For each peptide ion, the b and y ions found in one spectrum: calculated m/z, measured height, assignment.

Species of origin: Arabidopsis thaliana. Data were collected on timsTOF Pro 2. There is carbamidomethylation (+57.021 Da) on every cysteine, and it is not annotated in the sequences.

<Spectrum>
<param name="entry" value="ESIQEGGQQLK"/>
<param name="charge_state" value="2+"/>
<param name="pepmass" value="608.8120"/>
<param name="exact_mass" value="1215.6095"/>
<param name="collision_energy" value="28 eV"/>
<productMz>573.336 587.267 630.357 759.400 829.369 887.458 1000.542</productMz>
<h>0.71 0.51 0.65 1.00 0.27 0.20 0.72</h>
<label>"y5" "b5" "y6" "y7" "b8" "y8" "y9"</label>
</Spectrum>

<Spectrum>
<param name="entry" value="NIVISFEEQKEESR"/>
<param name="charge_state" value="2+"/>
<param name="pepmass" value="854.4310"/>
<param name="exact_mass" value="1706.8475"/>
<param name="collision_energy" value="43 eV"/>
<productMz>228.134 327.203 520.236 648.331 776.390 905.432 1034.475 1181.543 1381.659</productMz>
<h>0.35 0.60 0.92 0.08 0.63 0.52 1.00 0.44 0.43</h>
<label>"b2" "b3" "y4" "y5" "y6" "y7" "y8" "y9" "y11"</label>
</Spectrum>

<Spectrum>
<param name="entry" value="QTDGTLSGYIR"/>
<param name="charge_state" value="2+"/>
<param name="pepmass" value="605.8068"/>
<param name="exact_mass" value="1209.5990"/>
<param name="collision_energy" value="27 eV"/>
<productMz>508.288 595.320 616.294 708.404 809.452 981.500 1082.548</productMz>
<h>0.47 0.70 1.00 0.50 0.30 0.24 0.27</h>
<label>"y4" "y5" "b6" "y6" "y7" "y9" "y10"</label>
</Spectrum>

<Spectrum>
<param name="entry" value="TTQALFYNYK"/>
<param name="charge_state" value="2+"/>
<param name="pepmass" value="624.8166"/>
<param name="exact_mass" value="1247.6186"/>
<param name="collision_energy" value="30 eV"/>
<productMz>402.198 515.282 587.282 734.351 847.435 918.472 1046.531</productMz>
<h>1.00 0.86 0.62 0.82 0.55 0.67 0.42</h>
<label>"b4" "b5" "y4" "y5" "y6" "y7" "y8"</label>
</Spectrum>

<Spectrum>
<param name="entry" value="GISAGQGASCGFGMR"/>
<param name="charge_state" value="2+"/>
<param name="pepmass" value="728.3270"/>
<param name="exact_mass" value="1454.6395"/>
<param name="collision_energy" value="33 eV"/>
<productMz>258.145 363.181 510.249 567.271 571.283 642.321 727.301 729.353 814.333 885.371 942.392 1070.451 1127.472 1198.509 1285.541</productMz>
<h>0.66 0.13 0.67 0.33 0.56 0.41 0.34 1.00 0.29 0.49 0.82 0.24 0.66 0.43 0.23</h>
<label>"b3" "y3" "y4" "y5" "b7" "b8" "y6" "b9" "y7" "y8" "y9" "y10" "y11" "y12" "y13"</label>
</Spectrum>

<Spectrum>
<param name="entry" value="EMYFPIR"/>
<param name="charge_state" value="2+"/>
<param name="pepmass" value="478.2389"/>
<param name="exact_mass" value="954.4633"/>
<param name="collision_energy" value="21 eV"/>
<productMz>261.090 288.203 385.256 532.324 695.388</productMz>
<h>0.05 1.00 0.82 0.39 0.47</h>
<label>"b2" "y2" "y3" "y4" "y5"</label>
</Spectrum>